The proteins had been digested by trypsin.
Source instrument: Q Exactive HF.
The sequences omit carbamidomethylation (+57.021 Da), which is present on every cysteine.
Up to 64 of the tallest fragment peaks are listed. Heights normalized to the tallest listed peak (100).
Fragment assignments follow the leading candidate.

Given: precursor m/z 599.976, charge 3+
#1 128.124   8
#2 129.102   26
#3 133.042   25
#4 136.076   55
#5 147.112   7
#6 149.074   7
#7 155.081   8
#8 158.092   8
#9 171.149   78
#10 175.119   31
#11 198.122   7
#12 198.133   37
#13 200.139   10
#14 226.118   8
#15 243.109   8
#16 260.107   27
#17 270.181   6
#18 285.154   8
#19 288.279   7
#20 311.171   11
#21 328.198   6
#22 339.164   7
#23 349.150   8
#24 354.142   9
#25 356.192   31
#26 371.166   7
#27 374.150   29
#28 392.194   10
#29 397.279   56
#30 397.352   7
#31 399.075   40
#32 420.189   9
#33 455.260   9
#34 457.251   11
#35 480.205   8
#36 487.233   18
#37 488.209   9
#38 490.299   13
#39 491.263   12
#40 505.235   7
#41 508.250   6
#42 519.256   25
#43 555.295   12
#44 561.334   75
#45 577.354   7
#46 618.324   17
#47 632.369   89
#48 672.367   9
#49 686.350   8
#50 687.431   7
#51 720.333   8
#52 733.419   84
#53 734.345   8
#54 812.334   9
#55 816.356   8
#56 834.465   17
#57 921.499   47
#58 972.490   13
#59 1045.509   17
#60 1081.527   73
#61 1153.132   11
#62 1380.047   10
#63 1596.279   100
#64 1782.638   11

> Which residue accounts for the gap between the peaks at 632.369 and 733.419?
It works out to 101.050, which fits threonine (T) (residue mass 101.048).

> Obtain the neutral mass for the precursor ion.
Evaluating 3 × (m/z − 1.00728) gives 1796.906 Da.

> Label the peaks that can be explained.
y1 at 175.119 | y4 at 490.299 | y5 at 561.334 | y6 at 632.369 | y7 at 733.419 | y8 at 834.465 | y9 at 921.499 | y10 at 1081.527 | b3 at 270.181 | b6 at 455.260 | b7 at 618.324 | y1-NH3 at 158.092 | a2 at 171.149 | internal VC at 260.107 | internal VAGG at 285.154 | internal GGAY at 349.150 | immonium C(cam) at 133.042 | immonium Y at 136.076

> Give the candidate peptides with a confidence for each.
VVAGGAYVCSTTAATTIR (secure)

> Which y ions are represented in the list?
y1, y4, y5, y6, y7, y8, y9 and y10.

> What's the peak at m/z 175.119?
m/z 175.119 represents y1, namely the last residue (R), charge 1+.